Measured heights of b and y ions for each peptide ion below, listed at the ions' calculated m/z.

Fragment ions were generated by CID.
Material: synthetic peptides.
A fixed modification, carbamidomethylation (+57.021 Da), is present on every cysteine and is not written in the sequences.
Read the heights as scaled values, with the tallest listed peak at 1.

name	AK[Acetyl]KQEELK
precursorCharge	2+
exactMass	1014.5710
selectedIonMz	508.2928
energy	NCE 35
# m/z,Rel. Int.,ion
147.113,0.070,y1
242.150,0.330,b2
260.197,0.360,y2
314.177,0.070,b5++
370.245,0.070,b3
378.698,0.070,b6++
387.721,0.130,y6++
389.239,0.120,y3
435.240,0.060,b7++
472.774,0.310,y7++
518.282,0.070,y4
627.346,0.100,b5
646.341,0.320,y5
756.389,0.530,b6
774.436,1.000,y6
869.473,0.310,b7
END

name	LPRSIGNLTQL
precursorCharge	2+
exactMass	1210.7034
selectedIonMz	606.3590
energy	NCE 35
# m/z,Rel. Int.,ion
260.160,0.200,y2
361.208,0.130,y3
367.245,0.040,b3
369.716,0.010,b7++
426.259,0.050,b8++
454.277,0.080,b4
474.292,0.040,y4
476.782,0.130,b9++
501.291,0.020,y9++
540.812,1.000,b10++
549.817,0.110,y10++
567.361,0.130,b5
588.335,0.170,y5
624.383,0.040,b6
645.357,0.080,y6
738.426,0.130,b7
758.441,0.020,y7
845.473,0.040,y8
851.510,0.360,b8
952.557,0.430,b9
1001.574,0.020,y9
1080.616,0.020,b10
END

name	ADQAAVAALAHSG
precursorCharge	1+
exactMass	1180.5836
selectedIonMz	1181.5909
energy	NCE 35
# m/z,Rel. Int.,ion
371.167,0.030,y4
457.204,0.010,b5
484.251,0.040,y5
555.289,0.100,y6
556.273,0.050,b6
626.326,0.090,y7
627.310,0.100,b7
698.347,0.200,b8
725.394,0.040,y8
796.431,0.030,y9
811.431,0.390,b9
867.468,0.040,y10
882.468,0.460,b10
995.527,0.220,y11
1019.527,0.830,b11
1106.559,1.000,b12
1110.554,0.020,y12
END